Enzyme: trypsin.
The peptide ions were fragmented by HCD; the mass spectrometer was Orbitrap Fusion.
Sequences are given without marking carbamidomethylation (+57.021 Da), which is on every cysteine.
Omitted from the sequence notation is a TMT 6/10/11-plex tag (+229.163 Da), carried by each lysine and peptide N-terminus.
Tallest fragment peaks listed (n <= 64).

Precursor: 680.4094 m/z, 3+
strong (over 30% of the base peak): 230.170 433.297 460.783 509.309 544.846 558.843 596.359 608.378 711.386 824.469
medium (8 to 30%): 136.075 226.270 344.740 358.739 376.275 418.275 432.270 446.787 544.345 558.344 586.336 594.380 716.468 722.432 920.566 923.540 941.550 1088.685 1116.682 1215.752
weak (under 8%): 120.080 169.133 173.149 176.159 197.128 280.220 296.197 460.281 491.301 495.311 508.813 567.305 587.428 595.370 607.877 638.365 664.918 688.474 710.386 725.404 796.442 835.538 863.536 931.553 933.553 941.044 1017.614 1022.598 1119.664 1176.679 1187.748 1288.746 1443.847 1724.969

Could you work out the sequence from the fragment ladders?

For the precursor at m/z 680.4094 in charge state 3+, the neutral mass is 2038.206 Da.

Series: y; read from: C-terminus; start: water plus a proton (19.018):
y1 376.275: +357.257 = K(+229.16)
y2 433.297: +57.022 = G
y3 596.359: +163.062 = Y
y4 711.386: +115.027 = D
y5 824.469: +113.083 = L/I
y6 923.540: +99.071 = V
y7 1022.598: +99.058 = V
y8 1119.664: +97.066 = P
y9 1176.679: +57.015 = G
Remainder from the last y ion to MH+: 862.53 = a gap of unknown composition

b ions in order from the N-terminus, measured from a proton (1.007):
b1 587.428: +586.421 = K(+229.16) with the terminal +229.16
b2 716.468: +129.040 = E
b3 863.536: +147.068 = F
b4 920.566: +57.030 = G
b5 1017.614: +97.048 = P
b6 1116.682: +99.068 = V
b7 1215.752: +99.070 = V
b9 1443.847: +228.095 = a mass that would fit D + L/I, or E + V, or M + P, or N + N
MH+ - H2O - last b ion: 577.36 = a gap of unknown composition

The peptide comes out as KEFGPVVIDYGK, calculated mass 2038.207 Da. The ladders do not distinguish L from I.

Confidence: almost certain, 99%
Annotation:
120.080	imm(F)
136.075	imm(Y)
169.133	internal PV-28
197.128	internal PV
230.170	intact tag
296.197	internal PVV
358.739	b_2^2+
376.275	y_1
432.270	b_3^2+
433.297	y_2
460.783	b_4^2+
509.309	b_5^2+
558.843	b_6^2+
587.428	b_1
596.359	y_3
608.378	b_7^2+
664.918	b_8^2+
688.474	a_2
711.386	y_4
716.468	b_2
722.432	b_9^2+
824.469	y_5
835.538	a_3
863.536	b_3
920.566	b_4
923.540	y_6
1017.614	b_5
1022.598	y_7
1088.685	a_6
1116.682	b_6
1119.664	y_8
1176.679	y_9
1187.748	a_7
1215.752	b_7
1443.847	b_9